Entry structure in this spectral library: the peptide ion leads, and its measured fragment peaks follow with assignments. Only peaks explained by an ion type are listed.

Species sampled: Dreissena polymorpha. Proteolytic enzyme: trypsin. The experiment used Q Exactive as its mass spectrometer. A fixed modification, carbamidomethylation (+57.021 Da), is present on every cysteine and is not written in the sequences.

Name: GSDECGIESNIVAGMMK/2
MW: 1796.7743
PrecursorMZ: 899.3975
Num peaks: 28
129.103 88 y1-H2O
130.087 40 y1-NH3
133.044 9 immonium C(cam)
143.118 15 GI-CO internal
147.113 93 y1
171.113 14 GI internal
189.087 17 ES-CO internal
200.139 25 NI-CO internal
217.082 31 ES internal
218.060 17 CG internal
228.134 22 NI internal
242.077 23 b3-H2O
245.077 29 DE internal
260.086 15 b3
278.153 41 y2
290.080 14 EC internal
371.120 9 b4-H2O
389.129 24 b4
466.216 52 y4
537.253 86 y5
636.322 62 y6
749.410 17 y7
863.450 28 y8
950.479 59 y9
1079.525 100 y10
1192.608 21 y11
1249.633 60 y12
1409.662 26 y13
Certainty: firm, 99%